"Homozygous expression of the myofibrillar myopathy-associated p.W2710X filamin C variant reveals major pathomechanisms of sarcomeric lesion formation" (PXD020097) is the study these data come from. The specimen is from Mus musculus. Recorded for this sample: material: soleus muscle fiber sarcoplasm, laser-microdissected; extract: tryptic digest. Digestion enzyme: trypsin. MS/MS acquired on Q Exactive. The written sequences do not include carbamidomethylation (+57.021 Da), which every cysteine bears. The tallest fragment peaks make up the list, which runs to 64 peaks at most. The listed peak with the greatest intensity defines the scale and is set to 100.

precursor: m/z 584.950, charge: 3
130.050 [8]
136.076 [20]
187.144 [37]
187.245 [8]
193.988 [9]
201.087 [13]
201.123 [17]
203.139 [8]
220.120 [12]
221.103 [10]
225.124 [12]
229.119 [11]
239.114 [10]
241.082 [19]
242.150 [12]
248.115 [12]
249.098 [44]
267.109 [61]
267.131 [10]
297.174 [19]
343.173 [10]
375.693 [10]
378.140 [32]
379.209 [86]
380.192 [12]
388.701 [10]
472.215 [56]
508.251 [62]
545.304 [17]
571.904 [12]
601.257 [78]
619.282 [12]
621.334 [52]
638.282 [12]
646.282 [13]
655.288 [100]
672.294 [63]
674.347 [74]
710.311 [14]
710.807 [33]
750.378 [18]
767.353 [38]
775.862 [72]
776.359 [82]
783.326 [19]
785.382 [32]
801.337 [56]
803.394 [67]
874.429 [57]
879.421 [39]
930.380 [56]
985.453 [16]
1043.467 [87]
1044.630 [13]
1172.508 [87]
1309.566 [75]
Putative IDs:
1. IQHELEEAEERADIA | about even
2. LQHELEEAEERADIA | about even
I/L variants: identical fragment masses.
Neutral mass: 1751.828 Da
Labelled peaks for the leading candidate: 203.139 = y2 | 225.124 = b2-NH3 | 242.150 = b2 | 343.173 = int(RAD) | 375.693 = b6^2+ | 379.209 = b3 | 380.192 = int(HEL) | 472.215 = int(ERAD) | 508.251 = b4 | 545.304 = y5 | 621.334 = b5 | 674.347 = y6 | 750.378 = b6 | 775.862 = b13^2+ | 776.359 = b13^2+ M+1 | 785.382 = y7-H2O | 803.394 = y7 | 874.429 = y8 | 879.421 = b7 | 985.453 = y9-H2O